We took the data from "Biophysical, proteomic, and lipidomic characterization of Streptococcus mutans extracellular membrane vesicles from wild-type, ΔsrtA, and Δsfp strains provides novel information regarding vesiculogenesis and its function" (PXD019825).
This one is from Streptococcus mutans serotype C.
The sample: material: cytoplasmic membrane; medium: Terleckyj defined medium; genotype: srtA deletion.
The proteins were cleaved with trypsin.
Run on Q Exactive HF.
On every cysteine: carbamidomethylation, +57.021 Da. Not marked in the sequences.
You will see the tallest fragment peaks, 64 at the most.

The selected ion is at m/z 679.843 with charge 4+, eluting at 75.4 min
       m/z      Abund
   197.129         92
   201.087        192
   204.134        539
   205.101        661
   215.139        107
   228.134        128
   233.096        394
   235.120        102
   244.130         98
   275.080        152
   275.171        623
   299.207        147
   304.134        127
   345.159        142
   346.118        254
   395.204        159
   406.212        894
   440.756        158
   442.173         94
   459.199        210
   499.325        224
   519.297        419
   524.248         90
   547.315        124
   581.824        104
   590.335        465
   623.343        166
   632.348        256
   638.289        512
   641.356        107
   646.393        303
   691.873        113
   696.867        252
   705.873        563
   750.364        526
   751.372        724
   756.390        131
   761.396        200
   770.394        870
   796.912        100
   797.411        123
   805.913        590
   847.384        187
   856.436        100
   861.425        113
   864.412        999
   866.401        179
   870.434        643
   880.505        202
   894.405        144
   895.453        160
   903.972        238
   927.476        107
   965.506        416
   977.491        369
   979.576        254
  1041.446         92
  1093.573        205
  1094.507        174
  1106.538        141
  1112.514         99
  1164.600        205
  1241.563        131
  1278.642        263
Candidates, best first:
1. KGITVFPHVGGSTEEAELNCAIMAGK, 0.99
Theoretical neutral mass: 2715.3360 Da
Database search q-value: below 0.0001
Source protein: D-3-phosphoglycerate dehydrogenase (IGS65_000500, A0AAX1K2S6)
Residues the ladder does not order: K1-I3, T4-V5, P7-H8, S12-T13, G25-K26
Annotation: 197.129 internal IT-H2O, 201.087 internal EA, 204.134 y2, 215.139 internal IT, 228.134 internal LN, 235.120 internal PH, 275.080 internal NC, 275.171 y3, 299.207 b3, 345.159 internal CAI, 346.118 internal NCA, 406.212 y4, 440.756 b8^2, 499.325 b5, 519.297 y5, 547.315 b11^2, 581.824 b12-H2O^2, 590.335 y6, 632.348 b13-H2O^2, 641.356 b13^2, 646.393 b6, 696.867 b14-H2O^2, 705.873 b14^2, 750.364 y7, 761.396 b15-H2O^2, 770.394 b15^2, 796.912 b16-H2O^2, 797.411 b16-H2O^2 13C, 805.913 b16^2, 847.384 y8-NH3, 861.425 b17-H2O^2, 864.412 y8, 870.434 b17^2, 880.505 b8, 977.491 y9, 979.576 b9, 1106.538 y10
Another precursor seems to contribute: TMATIDKNAQTLLNEYGR, charge 3, m/z 680.35; its peaks: 233.096 b2, 304.134 b3, 395.204 y3, 524.248 y4, 638.289 y5, 751.372 y6, 965.506 y8, 1164.600 y10, 1278.642 y11